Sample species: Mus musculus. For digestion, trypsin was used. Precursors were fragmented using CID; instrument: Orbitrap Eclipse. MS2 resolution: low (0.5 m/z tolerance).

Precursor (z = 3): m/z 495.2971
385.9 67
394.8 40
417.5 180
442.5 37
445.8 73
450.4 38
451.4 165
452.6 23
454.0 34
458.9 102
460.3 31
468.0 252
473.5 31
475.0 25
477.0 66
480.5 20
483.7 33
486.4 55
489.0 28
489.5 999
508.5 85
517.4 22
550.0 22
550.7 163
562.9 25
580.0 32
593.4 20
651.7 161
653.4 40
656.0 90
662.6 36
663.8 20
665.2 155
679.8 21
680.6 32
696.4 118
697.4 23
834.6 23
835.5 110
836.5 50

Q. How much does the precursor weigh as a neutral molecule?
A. By the relation M = (m/z − 1.00728) × 3, M is 1482.869 Da.

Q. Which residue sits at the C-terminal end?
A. Lysine (K).

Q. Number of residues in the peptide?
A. A total of 7 residues.

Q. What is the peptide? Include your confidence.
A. {"(+304.21)-YVEHTVK(+304.21)": "99%"}

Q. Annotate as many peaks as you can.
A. 451.4 -> y1+, 550.7 -> y2+, 651.7 -> y3+, 696.4 -> b3+, 417.5 -> b4++, 468.0 -> b5++, 517.4 -> b6++, 458.9 -> b5-H2O++, 508.5 -> b6-H2O++, 489.5 -> p-H2O+++, 452.6 -> y1+ iso1, 697.4 -> b3+ iso1

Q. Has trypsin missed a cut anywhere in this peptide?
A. The peptide contains none.